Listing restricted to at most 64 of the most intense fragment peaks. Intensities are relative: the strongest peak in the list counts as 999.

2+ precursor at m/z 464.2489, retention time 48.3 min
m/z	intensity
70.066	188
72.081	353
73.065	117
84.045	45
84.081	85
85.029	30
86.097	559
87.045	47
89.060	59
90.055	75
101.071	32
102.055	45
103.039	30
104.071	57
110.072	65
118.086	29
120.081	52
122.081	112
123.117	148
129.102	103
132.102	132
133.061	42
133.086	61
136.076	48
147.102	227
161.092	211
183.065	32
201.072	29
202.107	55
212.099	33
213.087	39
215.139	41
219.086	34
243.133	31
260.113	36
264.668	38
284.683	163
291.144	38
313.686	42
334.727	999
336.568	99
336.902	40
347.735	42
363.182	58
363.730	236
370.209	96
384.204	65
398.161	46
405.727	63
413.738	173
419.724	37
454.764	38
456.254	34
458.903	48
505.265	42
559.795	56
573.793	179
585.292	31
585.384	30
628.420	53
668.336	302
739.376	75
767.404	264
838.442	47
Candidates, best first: {"GERIPDVAA": "probable, 90%"}
PTMs: none
Molecular formula: C39H66N12O14
Mass error: +1.2 ppm
Matched intensity: 33%
Backbone bonds with an ion: 4 of 8
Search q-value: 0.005
Precursor neutral mass: 926.483 Da
Fragment ions:
70.066	188	P immonium
72.081	353	V immonium
73.065	117	unassigned
84.045	45	E-H2O immonium
84.081	85	unassigned
85.029	30	unassigned
86.097	559	L/I immonium
87.045	47	unassigned
89.060	59	unassigned
90.055	75	y1
101.071	32	unassigned
102.055	45	E immonium
103.039	30	unassigned
104.071	57	unassigned
110.072	65	unassigned
118.086	29	unassigned
120.081	52	unassigned
122.081	112	unassigned
123.117	148	unassigned
129.102	103	unassigned
132.102	132	unassigned
133.061	42	unassigned
133.086	61	unassigned
136.076	48	unassigned
147.102	227	unassigned
161.092	211	y2
183.065	32	unassigned
201.072	29	unassigned
202.107	55	unassigned
212.099	33	unassigned
213.087	39	unassigned
215.139	41	unassigned
219.086	34	unassigned
243.133	31	unassigned
260.113	36	unassigned
264.668	38	unassigned
284.683	163	unassigned
291.144	38	unassigned
313.686	42	unassigned
334.727	999	unassigned
336.568	99	unassigned
336.902	40	unassigned
347.735	42	unassigned
363.182	58	unassigned
363.730	236	unassigned
370.209	96	unassigned
384.204	65	b7++
398.161	46	unassigned
405.727	63	unassigned
413.738	173	unassigned
419.724	37	b8++
454.764	38	unassigned
456.254	34	b4
458.903	48	unassigned
505.265	42	unassigned
559.795	56	unassigned
573.793	179	unassigned
585.292	31	unassigned
585.384	30	unassigned
628.420	53	unassigned
668.336	302	b6
739.376	75	unassigned
767.404	264	b7
838.442	47	b8

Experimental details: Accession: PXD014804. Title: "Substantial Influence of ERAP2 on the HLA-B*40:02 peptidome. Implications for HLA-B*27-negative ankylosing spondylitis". Taxonomy: Homo sapiens. Recorded for this sample: strain: HMy2.C1R transfected with HLA-B*40:02; material: B lymphoblastoid cells; extract: HLA class I-bound peptides (W6/32 immunoaffinity, acid elution). The peptides went into the measurement without being digested by a protease. MS instrument: Q Exactive | fragmentation: HCD.